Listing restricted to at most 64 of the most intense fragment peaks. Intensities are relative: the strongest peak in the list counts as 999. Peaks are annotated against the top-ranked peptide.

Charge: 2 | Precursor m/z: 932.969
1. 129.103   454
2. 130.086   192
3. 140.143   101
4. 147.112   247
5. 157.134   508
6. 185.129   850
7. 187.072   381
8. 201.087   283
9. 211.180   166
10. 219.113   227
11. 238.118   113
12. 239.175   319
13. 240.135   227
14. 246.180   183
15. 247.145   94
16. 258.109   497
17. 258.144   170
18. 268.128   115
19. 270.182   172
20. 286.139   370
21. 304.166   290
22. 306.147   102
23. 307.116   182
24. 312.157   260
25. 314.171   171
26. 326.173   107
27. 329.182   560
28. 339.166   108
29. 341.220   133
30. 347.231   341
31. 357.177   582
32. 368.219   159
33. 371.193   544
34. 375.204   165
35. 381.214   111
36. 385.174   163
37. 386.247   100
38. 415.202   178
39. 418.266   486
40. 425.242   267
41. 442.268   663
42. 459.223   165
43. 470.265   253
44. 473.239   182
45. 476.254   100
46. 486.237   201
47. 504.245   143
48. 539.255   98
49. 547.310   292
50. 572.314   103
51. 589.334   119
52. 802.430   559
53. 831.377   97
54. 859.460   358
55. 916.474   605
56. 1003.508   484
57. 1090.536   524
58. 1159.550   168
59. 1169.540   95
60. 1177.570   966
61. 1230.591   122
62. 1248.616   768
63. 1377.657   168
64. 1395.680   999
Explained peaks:
m/z 147.112: y1 +K
m/z 246.180: y2 +V
m/z 347.231: y3 +T
m/z 418.266: y4 +A
m/z 547.310: y5 +E
m/z 802.430: y8 +PGT
m/z 859.460: y9 +G
m/z 916.474: y10 +G
m/z 1003.508: y11 +S
m/z 1090.536: y12 +S
m/z 1177.570: y13 +S
m/z 1248.616: y14 +A
m/z 1395.680: y15 +F
m/z 185.129: b2 +LA
m/z 314.171: b3 +E
m/z 371.193: b4 +G
m/z 470.265: b5 +V
m/z 129.103: y1-H2O
m/z 130.086: y1-NH3
m/z 1159.550: y13-H2O
m/z 1230.591: y14-H2O
m/z 1377.657: y15-H2O
m/z 157.134: a2
m/z 442.268: a5
m/z 187.072: int EG
m/z 201.087: int AE
m/z 219.113: int FA
m/z 247.145: int VF
m/z 258.109: int AEG
m/z 268.128: int EGV-H2O
m/z 286.139: int EGV
m/z 304.166: int GVF
m/z 306.147: int FAS
m/z 357.177: int AEGV
m/z 375.204: int GVFA
m/z 385.174: int PGTE
Candidates, best first: {"LAEGVFASSSGGPGTEATVK": "secure, 99%"}
Molecular formula: C80H129N21O30
Bonds covered: 16 of 19
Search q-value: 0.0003
Observed mass: 1863.923 Da

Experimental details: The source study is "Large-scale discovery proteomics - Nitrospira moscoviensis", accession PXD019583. Origin (species): Nitrospira moscoviensis. Sample conditions: strain: M-1; genome: NZ_CP011801.1; material: cells; medium: NOB mineral salts medium with nitrite; setting: membrane bioreactor, steady state; extract: membrane protein fraction (DDM solubilised). For digestion, trypsin was used. The experiment used Q Exactive as its mass spectrometer.